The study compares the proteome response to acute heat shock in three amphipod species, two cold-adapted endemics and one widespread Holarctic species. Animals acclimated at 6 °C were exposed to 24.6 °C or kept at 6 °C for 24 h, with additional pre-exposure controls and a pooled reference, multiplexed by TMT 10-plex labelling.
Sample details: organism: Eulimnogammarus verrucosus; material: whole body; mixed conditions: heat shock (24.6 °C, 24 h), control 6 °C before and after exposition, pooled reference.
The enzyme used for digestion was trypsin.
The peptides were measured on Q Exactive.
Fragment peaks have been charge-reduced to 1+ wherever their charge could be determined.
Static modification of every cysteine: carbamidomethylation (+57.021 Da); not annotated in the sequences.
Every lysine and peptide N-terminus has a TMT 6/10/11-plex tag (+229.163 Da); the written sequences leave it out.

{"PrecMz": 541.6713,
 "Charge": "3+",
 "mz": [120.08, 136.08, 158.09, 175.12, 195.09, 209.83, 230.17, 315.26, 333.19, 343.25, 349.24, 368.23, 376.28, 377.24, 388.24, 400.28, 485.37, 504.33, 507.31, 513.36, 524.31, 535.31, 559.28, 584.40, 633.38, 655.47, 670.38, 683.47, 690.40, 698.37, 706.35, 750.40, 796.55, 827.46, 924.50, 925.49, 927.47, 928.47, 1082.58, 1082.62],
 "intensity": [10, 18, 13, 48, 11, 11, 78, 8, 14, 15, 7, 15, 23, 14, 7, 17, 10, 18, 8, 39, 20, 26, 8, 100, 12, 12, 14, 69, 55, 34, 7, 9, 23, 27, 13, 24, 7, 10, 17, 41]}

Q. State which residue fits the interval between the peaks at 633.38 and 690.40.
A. Taking the difference yields 57.02, in agreement with glycine (G), residue mass 57.02.

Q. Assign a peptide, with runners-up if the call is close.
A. LGLAVIHGEQK
How sure: secure, 99%

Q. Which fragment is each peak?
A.
* 584.40 = b4
* 230.17 = whole tag
* 683.47 = b5
* 690.40 = y4
* 513.36 = b3
* 827.46 = y5
* 796.55 = b6
* 376.28 = y1
* 504.33 = y2
* 400.28 = b2
* 343.25 = b1
* 655.47 = a5
* 633.38 = y3
* 195.09 = HG internal
* 485.37 = a3
* 315.26 = a1